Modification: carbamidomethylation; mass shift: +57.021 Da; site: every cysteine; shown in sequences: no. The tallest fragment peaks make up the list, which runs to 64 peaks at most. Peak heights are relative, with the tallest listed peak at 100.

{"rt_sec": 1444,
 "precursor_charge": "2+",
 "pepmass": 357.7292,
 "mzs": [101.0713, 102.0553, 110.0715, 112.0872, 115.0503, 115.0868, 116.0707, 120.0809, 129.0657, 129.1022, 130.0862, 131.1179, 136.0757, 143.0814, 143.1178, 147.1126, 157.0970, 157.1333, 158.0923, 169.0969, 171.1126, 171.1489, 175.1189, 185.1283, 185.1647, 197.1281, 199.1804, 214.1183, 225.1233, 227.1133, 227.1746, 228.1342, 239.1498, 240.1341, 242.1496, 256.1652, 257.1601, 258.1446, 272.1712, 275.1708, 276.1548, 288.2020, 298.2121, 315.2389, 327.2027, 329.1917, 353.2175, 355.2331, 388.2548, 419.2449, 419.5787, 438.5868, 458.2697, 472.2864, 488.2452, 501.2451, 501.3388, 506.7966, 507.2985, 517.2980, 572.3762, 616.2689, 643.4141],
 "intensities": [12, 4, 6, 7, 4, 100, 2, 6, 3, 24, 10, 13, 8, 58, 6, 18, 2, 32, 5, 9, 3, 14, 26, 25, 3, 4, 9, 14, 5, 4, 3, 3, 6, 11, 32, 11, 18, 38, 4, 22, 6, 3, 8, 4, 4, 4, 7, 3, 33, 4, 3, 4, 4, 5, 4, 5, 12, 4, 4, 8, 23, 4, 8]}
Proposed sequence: AAAILQK (0.99)
Modifications: none
Molecular formula: C32H59N9O9
Calculated mass: 713.4436 Da
Explained intensity: 69%
Stretches of unproven order: none
Peak annotations:
immonium Q	101.0713
a2	115.0868
y1-H2O	129.1022
y1-NH3	130.0862
b2	143.0814
y1	147.1126
AI-CO internal	157.1333
AI internal	185.1283
IL-CO internal	199.1804
b3	214.1183
IL internal	227.1746
LQ internal	242.1496
AAI internal	256.1652
y2-H2O	257.1601
y2-NH3	258.1446
y2	275.1708
AIL internal	298.2121
b4	327.2027
ILQ internal	355.2331
y3	388.2548
y4	501.3388
y5	572.3762
y6	643.4141

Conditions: The sample material stems from Synechococcus elongatus PCC 7942 = FACHB-805. Protease used: trypsin. What were the spectra measured on? Q Exactive.